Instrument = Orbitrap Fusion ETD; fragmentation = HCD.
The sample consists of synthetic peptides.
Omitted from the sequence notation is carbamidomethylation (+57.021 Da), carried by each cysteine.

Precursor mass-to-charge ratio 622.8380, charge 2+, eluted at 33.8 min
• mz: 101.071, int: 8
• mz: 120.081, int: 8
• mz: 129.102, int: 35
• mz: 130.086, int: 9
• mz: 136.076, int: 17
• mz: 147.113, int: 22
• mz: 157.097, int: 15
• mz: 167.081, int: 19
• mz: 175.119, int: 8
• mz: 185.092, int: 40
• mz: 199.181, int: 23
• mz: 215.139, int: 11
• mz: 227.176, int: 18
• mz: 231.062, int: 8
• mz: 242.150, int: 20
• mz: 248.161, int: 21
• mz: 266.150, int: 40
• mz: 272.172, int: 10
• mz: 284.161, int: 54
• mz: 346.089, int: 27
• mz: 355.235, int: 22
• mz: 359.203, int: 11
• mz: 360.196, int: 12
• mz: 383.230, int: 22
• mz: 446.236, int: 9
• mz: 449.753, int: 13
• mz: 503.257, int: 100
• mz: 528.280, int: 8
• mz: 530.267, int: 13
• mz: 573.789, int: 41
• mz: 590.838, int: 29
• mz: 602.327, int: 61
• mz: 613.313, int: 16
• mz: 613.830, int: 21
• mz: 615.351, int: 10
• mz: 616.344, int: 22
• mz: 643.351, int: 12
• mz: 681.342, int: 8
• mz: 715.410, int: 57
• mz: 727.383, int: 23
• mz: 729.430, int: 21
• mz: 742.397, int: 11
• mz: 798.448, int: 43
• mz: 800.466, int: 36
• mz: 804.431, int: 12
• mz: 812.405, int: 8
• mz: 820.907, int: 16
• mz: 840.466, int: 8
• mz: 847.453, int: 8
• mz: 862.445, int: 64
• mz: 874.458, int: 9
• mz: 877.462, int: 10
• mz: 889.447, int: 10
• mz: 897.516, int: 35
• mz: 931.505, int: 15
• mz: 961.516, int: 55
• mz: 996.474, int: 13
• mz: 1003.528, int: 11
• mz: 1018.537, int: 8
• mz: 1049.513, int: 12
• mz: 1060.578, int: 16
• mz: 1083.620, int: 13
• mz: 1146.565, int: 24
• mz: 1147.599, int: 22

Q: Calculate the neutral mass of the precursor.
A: From (m/z − 1.00728) × 2 we get 1243.661 Da.

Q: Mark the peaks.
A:
mz,ion
157.097,a2
167.081,b2-H2O
175.119,y1
185.092,b2
266.150,b3-H2O
272.172,y2
284.161,b3
355.235,a4
359.203,y3
360.196,int VM[Oxidation]L
383.230,b4
446.236,y4
503.257,y5
530.267,b5
590.838,prec-CH4SO++
602.327,y6
613.830,prec-H2O++
615.351,a6
643.351,b6
715.410,y7
798.448,y8-CH4SO
862.445,y8
897.516,y9-CH4SO
961.516,y9
1060.578,y10
1083.620,y11-CH4SO
1147.599,y11

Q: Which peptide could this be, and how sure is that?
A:
1. PSVVM[Oxidation]LVGSSPR 0.99

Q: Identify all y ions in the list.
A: y1, y2, y3, y4, y5, y6, y7, y8, y9, y10 and y11.